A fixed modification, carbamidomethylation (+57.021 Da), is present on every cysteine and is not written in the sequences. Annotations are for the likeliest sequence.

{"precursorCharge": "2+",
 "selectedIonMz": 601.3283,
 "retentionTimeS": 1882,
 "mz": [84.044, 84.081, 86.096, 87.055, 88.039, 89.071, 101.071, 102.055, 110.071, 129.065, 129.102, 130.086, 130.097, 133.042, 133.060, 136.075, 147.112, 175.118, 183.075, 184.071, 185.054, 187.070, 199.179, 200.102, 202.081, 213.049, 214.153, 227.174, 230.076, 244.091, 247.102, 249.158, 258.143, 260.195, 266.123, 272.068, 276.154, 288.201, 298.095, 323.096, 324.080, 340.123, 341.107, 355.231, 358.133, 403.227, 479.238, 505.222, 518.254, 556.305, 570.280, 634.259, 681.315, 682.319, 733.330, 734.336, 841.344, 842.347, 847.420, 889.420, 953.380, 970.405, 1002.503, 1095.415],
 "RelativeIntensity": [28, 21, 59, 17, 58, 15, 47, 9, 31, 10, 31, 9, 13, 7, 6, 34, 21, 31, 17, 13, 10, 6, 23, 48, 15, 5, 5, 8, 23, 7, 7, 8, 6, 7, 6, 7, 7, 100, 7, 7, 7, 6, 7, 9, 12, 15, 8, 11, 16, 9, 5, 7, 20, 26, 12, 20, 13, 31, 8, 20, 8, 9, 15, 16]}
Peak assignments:
- 147.112: y1+
- 734.336: y7+
- 847.420: y8+
- 227.174: b2+
- 355.231: b3+
- 129.102: y1-H2O+
- 130.086: y1-NH3+
- 479.238: y9-H2O++
- 199.179: a2+
- 84.044: Q-NH3 immonium
- 84.081: K-NH3 immonium
- 86.096: L/I immonium
- 87.055: N immonium
- 101.071: Q immonium
Possible peptides:
#1 LIQISNTNNGK - 0.90
PTMs: none
Molecular formula: C50H88N16O18
Theoretical neutral mass: 1200.6463 Da
Error: -3.5 ppm
Matched intensity: 28%
Cleavages seen: 4 of 10
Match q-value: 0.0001
Protein match: Exocyst complex component 1 (EXOC1, A0A671TT04)
Species: Sparus aurata
Neutral mass: 1200.642 Da
Order not fixed by the main ion series: S5-G10
Probably mixed in: NDQCYDDIR, charge 2, m/z 599.74; its peaks: y1+ 175.118, b2+ 230.076, y2+ 288.201, b3+ 358.133, y3+ 403.227, y4+ 518.254, y5+ 681.315, y6+ 841.344

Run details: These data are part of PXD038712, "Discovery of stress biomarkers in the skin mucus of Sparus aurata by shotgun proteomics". The analysed material came from Sparus aurata. Experimental condition: material: skin mucus; treatment: hypoxia. Protease: trypsin. Acquisition was done on Q Exactive.